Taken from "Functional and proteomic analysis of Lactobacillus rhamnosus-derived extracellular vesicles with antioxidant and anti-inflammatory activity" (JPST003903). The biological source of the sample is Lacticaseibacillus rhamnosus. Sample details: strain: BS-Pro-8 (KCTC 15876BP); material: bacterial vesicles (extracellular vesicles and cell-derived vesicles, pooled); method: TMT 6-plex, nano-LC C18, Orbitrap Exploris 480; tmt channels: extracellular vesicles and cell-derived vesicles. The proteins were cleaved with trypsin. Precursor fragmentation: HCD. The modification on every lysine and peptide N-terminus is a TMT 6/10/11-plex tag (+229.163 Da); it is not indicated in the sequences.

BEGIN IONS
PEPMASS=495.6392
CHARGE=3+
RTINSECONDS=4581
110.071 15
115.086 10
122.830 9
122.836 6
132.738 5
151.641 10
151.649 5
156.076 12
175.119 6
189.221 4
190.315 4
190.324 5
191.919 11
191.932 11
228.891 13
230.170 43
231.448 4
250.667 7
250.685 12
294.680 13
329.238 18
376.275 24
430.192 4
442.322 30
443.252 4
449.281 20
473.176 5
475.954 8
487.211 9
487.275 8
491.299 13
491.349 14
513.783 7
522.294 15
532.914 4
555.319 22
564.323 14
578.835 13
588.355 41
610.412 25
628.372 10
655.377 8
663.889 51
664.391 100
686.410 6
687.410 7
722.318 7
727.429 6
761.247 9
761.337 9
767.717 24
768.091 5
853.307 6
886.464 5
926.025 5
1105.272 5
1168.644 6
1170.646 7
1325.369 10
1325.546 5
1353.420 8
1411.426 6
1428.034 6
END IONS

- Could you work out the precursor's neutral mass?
  The value is 1483.896 Da, the product of (m/z − 1.00728) and 3.

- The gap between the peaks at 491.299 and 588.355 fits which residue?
  The gap is 97.056, which matches proline (P), residue mass 97.053.

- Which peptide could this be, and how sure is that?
  VLPAMRPDK
Reliability: 99%

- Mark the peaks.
  376.275 [y1+ +K]; 491.299 [y2+ +D]; 588.355 [y3+ +P]; 294.680 [y3++]; 522.294 [y7++]; 578.835 [y8++ +L]; 329.238 [b1+ +V]; 442.322 [b2+ +L]; 610.412 [b4+ +PA]; 449.281 [b6++ +MR]; 555.319 [b8++ +PD]; 727.429 [y4-NH3+]; 513.783 [y7-NH3++]; 230.170 [whole tag]

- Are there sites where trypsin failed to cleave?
  No, none.

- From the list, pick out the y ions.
  y1, y2, y3, y7 and y8.

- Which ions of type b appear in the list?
  b1, b2, b4, b6 and b8.